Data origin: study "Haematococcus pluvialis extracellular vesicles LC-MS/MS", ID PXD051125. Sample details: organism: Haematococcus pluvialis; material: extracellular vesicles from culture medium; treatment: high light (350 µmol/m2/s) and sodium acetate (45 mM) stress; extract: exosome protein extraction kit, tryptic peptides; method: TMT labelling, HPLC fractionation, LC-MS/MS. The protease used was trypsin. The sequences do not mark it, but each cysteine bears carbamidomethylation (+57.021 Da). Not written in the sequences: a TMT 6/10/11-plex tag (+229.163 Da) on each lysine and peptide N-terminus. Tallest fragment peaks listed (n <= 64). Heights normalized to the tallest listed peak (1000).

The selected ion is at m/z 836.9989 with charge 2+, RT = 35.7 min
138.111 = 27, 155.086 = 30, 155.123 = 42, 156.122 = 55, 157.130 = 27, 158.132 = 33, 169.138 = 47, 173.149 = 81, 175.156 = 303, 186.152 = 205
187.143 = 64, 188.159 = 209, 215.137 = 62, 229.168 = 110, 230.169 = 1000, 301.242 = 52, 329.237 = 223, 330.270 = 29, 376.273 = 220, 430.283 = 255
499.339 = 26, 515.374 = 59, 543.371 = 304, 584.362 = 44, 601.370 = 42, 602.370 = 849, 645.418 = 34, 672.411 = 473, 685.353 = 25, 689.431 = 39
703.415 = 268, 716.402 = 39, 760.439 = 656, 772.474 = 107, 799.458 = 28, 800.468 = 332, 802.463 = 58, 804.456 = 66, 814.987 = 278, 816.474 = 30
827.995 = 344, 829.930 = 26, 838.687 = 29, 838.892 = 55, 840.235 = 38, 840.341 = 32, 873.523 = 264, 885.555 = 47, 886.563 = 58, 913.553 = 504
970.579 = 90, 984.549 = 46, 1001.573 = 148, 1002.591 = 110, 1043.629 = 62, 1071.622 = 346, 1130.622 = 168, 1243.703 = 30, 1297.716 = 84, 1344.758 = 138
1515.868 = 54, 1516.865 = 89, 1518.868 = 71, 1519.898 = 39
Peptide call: VTIEQLGTPEK
Estimated probability: 99%
PTMs: only the fixed ones | Chemical formula: C69[13C]8H131N15[15N]2O23 | Monoisotopic mass: 1671.9813 Da | Matched intensity: 75% | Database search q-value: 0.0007 | Protein match: PsbP domain-containing protein (HaLaN_31923, A0A6A0AJB6) | Protein positions: 32-42
Matched peaks: 187.14 is int(TI-CO) | 215.14 is int(TI) | 230.17 is cleaved tag | 301.24 is a1 | 329.24 is b1 | 376.27 is y1 | 430.28 is b2 | 515.37 is a3 | 543.37 is b3 | 584.36 is y3-H2O | 602.37 is y3 | 672.41 is b4 | 703.42 is y4 | 760.44 is y5 | 772.47 is a5 | 800.47 is b5 | 828.00 is parent-H2O 2+ | 873.52 is y6 | 885.56 is a6 | 913.55 is b6 | 970.58 is b7 | 984.55 is y7-NH3 | 1001.57 is y7 | 1043.63 is a8 | 1071.62 is b8 | 1130.62 is y8 | 1243.70 is y9 | 1297.72 is b10 | 1344.76 is y10